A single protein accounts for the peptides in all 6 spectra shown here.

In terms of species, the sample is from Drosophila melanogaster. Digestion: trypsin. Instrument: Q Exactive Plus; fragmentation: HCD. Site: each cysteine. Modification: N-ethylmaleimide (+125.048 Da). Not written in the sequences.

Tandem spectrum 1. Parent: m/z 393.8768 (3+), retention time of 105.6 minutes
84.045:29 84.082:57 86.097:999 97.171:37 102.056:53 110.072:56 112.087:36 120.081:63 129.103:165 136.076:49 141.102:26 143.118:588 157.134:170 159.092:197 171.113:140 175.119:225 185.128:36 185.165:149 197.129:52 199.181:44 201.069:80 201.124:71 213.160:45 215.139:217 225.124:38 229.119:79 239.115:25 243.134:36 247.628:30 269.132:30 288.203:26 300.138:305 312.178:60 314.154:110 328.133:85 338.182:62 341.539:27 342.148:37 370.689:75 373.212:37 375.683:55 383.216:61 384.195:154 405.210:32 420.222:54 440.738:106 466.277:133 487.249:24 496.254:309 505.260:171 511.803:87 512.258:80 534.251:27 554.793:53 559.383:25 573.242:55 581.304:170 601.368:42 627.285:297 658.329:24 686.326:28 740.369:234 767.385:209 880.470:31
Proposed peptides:
1. AVELWDKYR	0.99
Interpreted peaks:
| m/z | ion |
|---|---|
| 84.045 | immonium E-H2O |
| 84.082 | immonium K-NH3 |
| 86.097 | immonium L/I |
| 102.056 | immonium E |
| 112.087 | immonium R-NH3 |
| 136.076 | immonium Y |
| 143.118 | a2 |
| 159.092 | immonium W |
| 171.113 | b2 |
| 175.119 | y1 |
| 201.124 | int. VE-CO |
| 215.139 | int. EL-CO |
| 225.124 | int. EL-H2O |
| 229.119 | int. VE |
| 243.134 | int. EL |
| 338.182 | y2 |
| 375.683 | y5-NH3++ |
| 384.195 | y5++ |
| 440.738 | y6++ |
| 466.277 | y3 |
| 496.254 | y7-H2O++ |
| 505.260 | y7++ |
| 554.793 | y8++ |
| 581.304 | y4 |
| 767.385 | y5 |
| 880.470 | y6 |

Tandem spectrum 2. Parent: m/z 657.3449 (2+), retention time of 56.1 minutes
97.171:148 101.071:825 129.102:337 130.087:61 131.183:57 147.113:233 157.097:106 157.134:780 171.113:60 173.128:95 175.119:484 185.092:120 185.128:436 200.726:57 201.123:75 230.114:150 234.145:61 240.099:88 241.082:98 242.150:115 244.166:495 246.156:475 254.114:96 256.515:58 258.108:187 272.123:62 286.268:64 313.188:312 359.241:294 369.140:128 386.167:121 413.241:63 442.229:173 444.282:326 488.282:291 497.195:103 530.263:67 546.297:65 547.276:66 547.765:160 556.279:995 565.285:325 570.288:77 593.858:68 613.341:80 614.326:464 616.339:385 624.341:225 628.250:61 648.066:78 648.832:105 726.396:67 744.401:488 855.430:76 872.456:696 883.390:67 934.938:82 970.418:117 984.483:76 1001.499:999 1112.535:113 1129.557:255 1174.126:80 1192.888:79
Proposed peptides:
1. ALQEQQQELAR	0.99
Interpreted peaks:
| m/z | ion |
|---|---|
| 101.071 | immonium Q |
| 157.134 | a2 |
| 175.119 | y1 |
| 185.128 | b2 |
| 230.114 | int. QE-CO |
| 240.099 | int. QE-H2O |
| 242.150 | int. LQ |
| 246.156 | y2 |
| 258.108 | int. QE |
| 313.188 | b3 |
| 359.241 | y3 |
| 386.167 | int. QEQ |
| 442.229 | b4 |
| 488.282 | y4 |
| 556.279 | y9-H2O++ |
| 565.285 | y9++ |
| 570.288 | b5 |
| 616.339 | y5 |
| 648.832 | prec-NH3++ |
| 726.396 | y6-H2O |
| 744.401 | y6 |
| 855.430 | y7-NH3 |
| 872.456 | y7 |
| 984.483 | y8-NH3 |
| 1001.499 | y8 |
| 1112.535 | y9-NH3 |
| 1129.557 | y9 |

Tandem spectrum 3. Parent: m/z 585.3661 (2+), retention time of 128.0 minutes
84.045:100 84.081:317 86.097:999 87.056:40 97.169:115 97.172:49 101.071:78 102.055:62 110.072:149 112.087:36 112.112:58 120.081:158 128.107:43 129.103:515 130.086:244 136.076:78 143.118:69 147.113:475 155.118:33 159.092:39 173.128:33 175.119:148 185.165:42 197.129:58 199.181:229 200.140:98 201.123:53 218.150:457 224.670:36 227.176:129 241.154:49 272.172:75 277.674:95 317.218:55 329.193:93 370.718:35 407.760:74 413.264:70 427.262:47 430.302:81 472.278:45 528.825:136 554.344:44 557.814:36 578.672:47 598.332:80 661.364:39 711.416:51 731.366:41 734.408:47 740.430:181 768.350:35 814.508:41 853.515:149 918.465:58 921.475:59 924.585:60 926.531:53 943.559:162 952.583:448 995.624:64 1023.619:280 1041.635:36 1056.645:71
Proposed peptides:
1. ILELRDIVAK	0.99
Interpreted peaks:
| m/z | ion |
|---|---|
| 84.045 | immonium E-H2O |
| 84.081 | immonium K-NH3 |
| 86.097 | immonium L/I |
| 102.055 | immonium E |
| 112.087 | immonium R-NH3 |
| 129.103 | y1-H2O |
| 130.086 | y1-NH3 |
| 147.113 | y1 |
| 199.181 | a2 |
| 200.140 | y2-H2O |
| 201.123 | y2-NH3 |
| 218.150 | y2 |
| 227.176 | b2 |
| 317.218 | y3 |
| 370.718 | b6++ |
| 407.760 | y7++ |
| 427.262 | b7++ |
| 430.302 | y4 |
| 472.278 | y8++ |
| 528.825 | y9++ |
| 740.430 | b6 |
| 814.508 | y7 |
| 853.515 | b7 |
| 924.585 | a8 |
| 926.531 | y8-NH3 |
| 943.559 | y8 |
| 952.583 | b8 |
| 995.624 | a9 |
| 1023.619 | b9 |
| 1056.645 | y9 |

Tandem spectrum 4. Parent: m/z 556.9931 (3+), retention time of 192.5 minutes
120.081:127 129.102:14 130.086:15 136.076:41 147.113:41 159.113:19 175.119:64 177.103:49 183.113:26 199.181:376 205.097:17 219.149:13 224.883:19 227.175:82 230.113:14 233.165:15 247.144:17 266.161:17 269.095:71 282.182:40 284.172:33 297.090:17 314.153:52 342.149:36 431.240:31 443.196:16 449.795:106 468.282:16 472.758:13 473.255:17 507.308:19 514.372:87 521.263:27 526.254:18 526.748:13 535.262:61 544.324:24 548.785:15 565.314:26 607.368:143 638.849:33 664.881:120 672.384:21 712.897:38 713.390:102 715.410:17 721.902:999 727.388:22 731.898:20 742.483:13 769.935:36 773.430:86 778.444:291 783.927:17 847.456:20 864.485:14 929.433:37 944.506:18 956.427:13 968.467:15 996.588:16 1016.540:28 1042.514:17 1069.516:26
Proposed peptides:
1. LLNDTVDRIDLLLR	0.99
Interpreted peaks:
| m/z | ion |
|---|---|
| 175.119 | y1 |
| 199.181 | a2 |
| 227.175 | b2 |
| 449.795 | y7++ |
| 507.308 | y8++ |
| 514.372 | y4 |
| 607.368 | y10++ |
| 664.881 | y11++ |
| 712.897 | y12-H2O++ |
| 713.390 | y12-NH3++ |
| 721.902 | y12++ |
| 742.483 | y6 |
| 769.935 | y13-NH3++ |
| 778.444 | y13++ |
| 996.588 | y8-NH3 |

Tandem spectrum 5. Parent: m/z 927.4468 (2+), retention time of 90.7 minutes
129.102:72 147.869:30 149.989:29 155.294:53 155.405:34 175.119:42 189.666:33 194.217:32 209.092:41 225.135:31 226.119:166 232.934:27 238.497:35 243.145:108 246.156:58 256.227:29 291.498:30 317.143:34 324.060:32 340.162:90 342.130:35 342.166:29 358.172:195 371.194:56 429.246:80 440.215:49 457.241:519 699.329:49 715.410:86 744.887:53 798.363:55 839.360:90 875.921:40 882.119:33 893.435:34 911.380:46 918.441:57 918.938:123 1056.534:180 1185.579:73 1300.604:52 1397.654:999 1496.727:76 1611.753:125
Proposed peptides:
1. NKDVPDEPEDVQIEAR	0.99
Interpreted peaks:
| m/z | ion |
|---|---|
| 175.119 | y1 |
| 225.135 | b2-H2O |
| 226.119 | b2-NH3 |
| 243.145 | b2 |
| 246.156 | y2 |
| 340.162 | b3-H2O |
| 342.130 | int. PDE |
| 358.172 | b3 |
| 371.194 | int. QIE |
| 429.246 | a4 |
| 440.215 | b4-NH3 |
| 457.241 | b4 |
| 699.329 | y12++ |
| 715.410 | y6 |
| 798.363 | b7 |
| 918.441 | prec-H2O++ |
| 918.938 | prec-NH3++ |
| 1056.534 | y9 |
| 1185.579 | y10 |
| 1300.604 | y11 |
| 1397.654 | y12 |
| 1496.727 | y13 |
| 1611.753 | y14 |

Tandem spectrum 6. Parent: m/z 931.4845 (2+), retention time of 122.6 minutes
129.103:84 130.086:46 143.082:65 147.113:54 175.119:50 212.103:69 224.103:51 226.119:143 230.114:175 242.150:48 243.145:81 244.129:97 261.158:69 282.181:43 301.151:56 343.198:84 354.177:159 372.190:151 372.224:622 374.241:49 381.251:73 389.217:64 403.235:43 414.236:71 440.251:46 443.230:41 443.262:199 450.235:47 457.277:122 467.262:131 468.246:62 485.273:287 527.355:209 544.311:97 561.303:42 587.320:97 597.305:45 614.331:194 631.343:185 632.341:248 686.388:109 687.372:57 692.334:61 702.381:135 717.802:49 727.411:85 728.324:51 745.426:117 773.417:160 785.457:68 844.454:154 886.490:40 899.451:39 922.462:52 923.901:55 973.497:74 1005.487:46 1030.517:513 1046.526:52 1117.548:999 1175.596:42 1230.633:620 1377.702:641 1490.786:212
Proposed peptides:
1. AATQLFISGEAAASTAPQK	0.99
Interpreted peaks:
| m/z | ion |
|---|---|
| 129.103 | y1-H2O |
| 130.086 | y1-NH3 |
| 143.082 | b2 |
| 147.113 | y1 |
| 212.103 | int. TQ-H2O |
| 226.119 | b3-H2O |
| 230.114 | int. TQ |
| 242.150 | int. QL |
| 244.129 | b3 |
| 261.158 | int. LF |
| 301.151 | int. ATQ |
| 343.198 | int. TQL |
| 354.177 | b4-H2O |
| 372.190 | b4 |
| 372.224 | y3 |
| 389.217 | int. QLF |
| 414.236 | int. ATQL |
| 443.262 | y4 |
| 457.277 | a5 |
| 467.262 | b5-H2O |
| 468.246 | b5-NH3 |
| 485.273 | b5 |
| 544.311 | y5 |
| 614.331 | b6-H2O |
| 631.343 | y6 |
| 632.341 | b6 |
| 702.381 | y7 |
| 727.411 | b7-H2O |
| 745.426 | b7 |
| 773.417 | y8 |
| 844.454 | y9 |
| 973.497 | y10 |
| 1030.517 | y11 |
| 1117.548 | y12 |
| 1230.633 | y13 |
| 1377.702 | y14 |
| 1490.786 | y15 |

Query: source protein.
Muscle-specific protein 300 kDa (Msp300, M9MRD1).